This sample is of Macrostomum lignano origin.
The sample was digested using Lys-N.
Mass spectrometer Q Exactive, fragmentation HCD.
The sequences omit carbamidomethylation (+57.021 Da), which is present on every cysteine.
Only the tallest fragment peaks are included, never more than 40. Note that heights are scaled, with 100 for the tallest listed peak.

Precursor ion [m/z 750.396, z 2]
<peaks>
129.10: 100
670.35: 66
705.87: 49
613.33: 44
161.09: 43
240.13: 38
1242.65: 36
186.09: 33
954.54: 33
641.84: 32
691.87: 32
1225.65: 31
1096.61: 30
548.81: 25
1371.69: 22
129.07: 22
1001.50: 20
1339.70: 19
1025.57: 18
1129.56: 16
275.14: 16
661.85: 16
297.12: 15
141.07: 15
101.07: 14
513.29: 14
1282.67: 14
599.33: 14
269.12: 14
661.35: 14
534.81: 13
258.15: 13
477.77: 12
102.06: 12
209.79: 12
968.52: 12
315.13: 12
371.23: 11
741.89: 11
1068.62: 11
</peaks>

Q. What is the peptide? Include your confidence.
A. KELQARLDAAEGGAA
Chance of being right: 0.99
Not ruled out: none in contention

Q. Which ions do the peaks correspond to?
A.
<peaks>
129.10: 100 n/a
670.35: 66 b13 2+
705.87: 49 b14 2+
613.33: 44 b11 2+
161.09: 43 y2
240.13: 38 b2-H2O
1242.65: 36 y13
186.09: 33 GGA internal
954.54: 33 b8
641.84: 32 b12 2+
691.87: 32 n/a
1225.65: 31 b11
1096.61: 30 b10
548.81: 25 b10 2+
1371.69: 22 y14
129.07: 22 GA internal
1001.50: 20 y11
1339.70: 19 b13
1025.57: 18 b9
1129.56: 16 y12
275.14: 16 y4
661.85: 16 b13-NH3 2+
297.12: 15 n/a
141.07: 15 n/a
101.07: 14 Q immonium
513.29: 14 b9 2+
1282.67: 14 b12
599.33: 14 n/a
269.12: 14 n/a
661.35: 14 b13-H2O 2+
534.81: 13 n/a
258.15: 13 b2
477.77: 12 b8 2+
102.06: 12 E immonium
209.79: 12 n/a
968.52: 12 n/a
315.13: 12 AEGG internal
371.23: 11 b3
741.89: 11 n/a
1068.62: 11 a10
</peaks>

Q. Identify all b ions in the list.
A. b2, b3, b8, b9, b10, b11, b12, b13 and b14.